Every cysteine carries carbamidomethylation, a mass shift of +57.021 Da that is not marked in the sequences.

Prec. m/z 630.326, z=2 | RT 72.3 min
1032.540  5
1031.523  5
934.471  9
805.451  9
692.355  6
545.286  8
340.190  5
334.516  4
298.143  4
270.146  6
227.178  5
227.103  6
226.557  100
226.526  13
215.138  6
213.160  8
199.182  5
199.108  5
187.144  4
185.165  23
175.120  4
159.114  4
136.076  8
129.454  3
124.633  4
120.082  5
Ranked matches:
  VEPELFPCLR - confident
Mods: only the fixed ones | Theoretical neutral mass: 1258.6380 Da | Explained intensity: 17% | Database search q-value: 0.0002 | Neutral mass: 1258.637 Da | Order taken from the database: V1-E2, P7-L9
Peak labels: 120.08 immonium F, 175.12 y1, 545.29 y4, 692.36 y5, 805.45 y6, 934.47 y7, 1031.52 y8

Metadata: Taxonomy: Fomitopsis pinicola. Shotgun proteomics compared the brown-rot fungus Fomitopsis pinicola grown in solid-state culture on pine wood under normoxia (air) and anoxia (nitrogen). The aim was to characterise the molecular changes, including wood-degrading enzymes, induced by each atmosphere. Digestion: trypsin. These spectra were measured on Orbitrap Exploris 480.